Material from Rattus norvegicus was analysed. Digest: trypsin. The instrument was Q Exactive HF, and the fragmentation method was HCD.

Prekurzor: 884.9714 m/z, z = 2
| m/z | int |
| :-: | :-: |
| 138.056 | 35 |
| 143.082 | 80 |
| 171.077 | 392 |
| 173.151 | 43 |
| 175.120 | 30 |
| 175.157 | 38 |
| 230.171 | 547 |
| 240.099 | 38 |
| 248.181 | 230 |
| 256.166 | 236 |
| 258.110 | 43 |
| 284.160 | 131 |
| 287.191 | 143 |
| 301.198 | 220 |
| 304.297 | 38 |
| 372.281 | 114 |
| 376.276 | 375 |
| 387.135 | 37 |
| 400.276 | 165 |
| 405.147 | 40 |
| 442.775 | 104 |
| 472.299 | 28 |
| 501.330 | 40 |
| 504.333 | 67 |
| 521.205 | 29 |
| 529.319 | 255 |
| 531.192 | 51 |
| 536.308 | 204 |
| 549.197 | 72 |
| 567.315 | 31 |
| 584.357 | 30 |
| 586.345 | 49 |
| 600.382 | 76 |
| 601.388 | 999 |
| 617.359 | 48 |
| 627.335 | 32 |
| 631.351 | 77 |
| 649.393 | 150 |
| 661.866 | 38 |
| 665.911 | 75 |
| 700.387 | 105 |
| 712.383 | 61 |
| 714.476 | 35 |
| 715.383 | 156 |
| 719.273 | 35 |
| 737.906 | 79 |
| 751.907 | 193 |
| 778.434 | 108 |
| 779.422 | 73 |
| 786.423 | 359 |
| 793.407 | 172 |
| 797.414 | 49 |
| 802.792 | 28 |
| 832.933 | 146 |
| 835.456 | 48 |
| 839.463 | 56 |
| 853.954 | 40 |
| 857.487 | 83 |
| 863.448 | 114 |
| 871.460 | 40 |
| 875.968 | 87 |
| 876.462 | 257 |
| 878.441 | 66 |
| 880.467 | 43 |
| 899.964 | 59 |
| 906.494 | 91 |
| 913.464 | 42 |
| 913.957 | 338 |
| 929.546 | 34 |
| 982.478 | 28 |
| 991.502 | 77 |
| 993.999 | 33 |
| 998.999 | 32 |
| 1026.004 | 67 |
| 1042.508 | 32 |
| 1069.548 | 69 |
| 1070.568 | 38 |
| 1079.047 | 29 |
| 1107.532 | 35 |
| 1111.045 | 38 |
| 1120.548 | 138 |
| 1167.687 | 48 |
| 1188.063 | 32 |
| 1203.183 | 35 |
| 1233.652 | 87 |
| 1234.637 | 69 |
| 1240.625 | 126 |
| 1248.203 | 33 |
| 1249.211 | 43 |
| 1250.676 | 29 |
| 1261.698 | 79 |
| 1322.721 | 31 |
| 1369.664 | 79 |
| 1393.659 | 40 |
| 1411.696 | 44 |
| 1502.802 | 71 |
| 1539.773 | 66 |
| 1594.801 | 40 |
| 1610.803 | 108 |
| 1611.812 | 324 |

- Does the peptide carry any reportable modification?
  Yes, the peptide is modified: a TMT 6/10/11-plex tag on the N-terminus, carbamidomethylation on C10 and a TMT 6/10/11-plex tag on K11.

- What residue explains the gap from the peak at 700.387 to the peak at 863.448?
  It works out to 163.061, which fits tyrosine (Y) (residue mass 163.063).

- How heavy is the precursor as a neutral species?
  1767.928 Da, where the mass equals 2 times (m/z − 1.00728).

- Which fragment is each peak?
  230.17 (intact tag), 287.19 (b(1)), 372.28 (a(2)), 376.28 (y(1)), 400.28 (b(2)), 501.33 (a(3)), 529.32 (b(3)), 536.31 (y(2)), 586.35 (b(4)), 649.39 (y(3)), 700.39 (b(5)), 778.43 (y(4)), 835.46 (a(6)), 863.45 (b(6)), 875.97 (prec-H2O++), 876.46 (prec-NH3++), 906.49 (y(5)), 991.50 (b(7)), 1069.55 (y(6)), 1120.55 (b(8)), 1240.63 (y(8)), 1369.66 (y(9)), 1393.66 (b(10))

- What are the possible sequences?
  [TMT6plex]-GIEGNYQELC[Carbamidomethyl]K[TMT6plex]
Assignment confidence: 99%

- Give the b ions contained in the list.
  b1, b2, b3, b4, b5, b6, b7, b8 and b10.

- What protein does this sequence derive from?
  Long-chain-fatty-acid--CoA ligase 6 (Acsl6, P33124), residues 616 to 626.